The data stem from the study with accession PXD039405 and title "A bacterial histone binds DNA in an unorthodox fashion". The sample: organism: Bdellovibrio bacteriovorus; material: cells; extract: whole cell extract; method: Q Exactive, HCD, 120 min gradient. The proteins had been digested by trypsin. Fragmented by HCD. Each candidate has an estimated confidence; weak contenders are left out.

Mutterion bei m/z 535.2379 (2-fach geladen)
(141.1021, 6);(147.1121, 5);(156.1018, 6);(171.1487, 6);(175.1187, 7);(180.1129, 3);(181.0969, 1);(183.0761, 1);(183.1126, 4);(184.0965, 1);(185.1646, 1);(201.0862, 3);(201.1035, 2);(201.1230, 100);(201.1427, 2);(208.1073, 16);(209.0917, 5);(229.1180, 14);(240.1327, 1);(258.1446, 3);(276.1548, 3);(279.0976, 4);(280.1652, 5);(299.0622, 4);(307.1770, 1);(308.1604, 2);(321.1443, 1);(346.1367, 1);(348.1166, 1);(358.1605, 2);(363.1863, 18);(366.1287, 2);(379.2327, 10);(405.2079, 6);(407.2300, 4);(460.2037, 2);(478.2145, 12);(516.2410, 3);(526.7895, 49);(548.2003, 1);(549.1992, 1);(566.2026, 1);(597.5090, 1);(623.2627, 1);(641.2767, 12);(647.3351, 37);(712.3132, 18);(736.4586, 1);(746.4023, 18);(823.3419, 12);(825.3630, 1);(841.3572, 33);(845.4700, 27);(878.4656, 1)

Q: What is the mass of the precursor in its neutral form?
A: Multiplying (m/z − 1.00728) by 2 gives a neutral mass of 1068.461 Da.

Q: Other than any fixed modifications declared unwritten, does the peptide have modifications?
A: No, none to report.

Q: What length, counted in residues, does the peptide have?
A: 9 residues in total.

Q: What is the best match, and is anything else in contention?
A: DIEAYDSEK [0.99]

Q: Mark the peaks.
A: [(147.1121, "y1 +K"), (276.1548, "y2 +E"), (363.1863, "y3 +S"), (478.2145, "y4 +D"), (641.2767, "y5 +Y"), (321.1443, "y5^2"), (712.3132, "y6 +A"), (841.3572, "y7 +E"), (229.1180, "b2 +DI"), (358.1605, "b3 +E"), (258.1446, "y2-H2O"), (460.2037, "y4-H2O"), (623.2627, "y5-H2O"), (823.3419, "y7-H2O"), (201.1230, "a2"), (183.0761, "EA-H2O internal"), (201.0862, "EA internal"), (279.0976, "YD internal"), (348.1166, "YDS-H2O internal"), (366.1287, "YDS internal")]
Likely co-fragmented peptide: QPVVIETER/2 at m/z 535.80, with y1 175.1187, y3 405.2079, y5 647.3351, y6 746.4023, y7 845.4700